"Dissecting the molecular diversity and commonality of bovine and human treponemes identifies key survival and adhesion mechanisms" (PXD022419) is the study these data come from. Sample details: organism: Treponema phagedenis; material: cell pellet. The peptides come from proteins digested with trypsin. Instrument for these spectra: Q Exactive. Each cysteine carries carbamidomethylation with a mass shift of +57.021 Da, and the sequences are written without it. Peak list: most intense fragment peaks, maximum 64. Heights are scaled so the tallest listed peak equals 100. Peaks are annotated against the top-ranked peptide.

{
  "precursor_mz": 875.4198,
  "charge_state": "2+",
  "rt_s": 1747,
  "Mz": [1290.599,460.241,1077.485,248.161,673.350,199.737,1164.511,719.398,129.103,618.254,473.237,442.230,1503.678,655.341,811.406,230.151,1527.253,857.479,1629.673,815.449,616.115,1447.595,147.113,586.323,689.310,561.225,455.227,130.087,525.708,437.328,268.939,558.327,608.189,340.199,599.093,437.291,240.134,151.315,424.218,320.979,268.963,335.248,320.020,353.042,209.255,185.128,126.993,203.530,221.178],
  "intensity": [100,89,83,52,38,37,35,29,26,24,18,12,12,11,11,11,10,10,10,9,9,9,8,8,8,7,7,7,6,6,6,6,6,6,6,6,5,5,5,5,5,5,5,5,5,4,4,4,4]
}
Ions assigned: 147.113 y1 +K; 248.161 y2 +T; 460.241 y4 +PD; 689.310 y6 +ND; 1077.485 y9 +PYQ; 1164.511 y10 +S; 473.237 b5; 586.323 b6 +L; 673.350 b7 +S; 1290.599 b12; 129.103 y1-H2O; 130.087 y1-NH3; 230.151 y2-H2O; 442.230 y4-H2O; 240.134 b3-NH3; 340.199 b4-H2O; 455.227 b5-H2O; 655.341 b7-H2O; 558.327 a6; 618.254 PYQND internal
Best hit: KGATDLSPYQNDPDTK (probable)
Calculated mass: 1748.8217 Da; Precursor mass error: +1.9 ppm; Explained intensity: 70%; Bond coverage: 7 of 15; Protein: HmuY protein (FUT82_15525, A0AAE6M7Y0); Location: 148-163; Measured neutral mass: 1748.825 Da; Residues whose order the peaks leave open: K1-D5, P8-Q10, N11-D12, P13-D14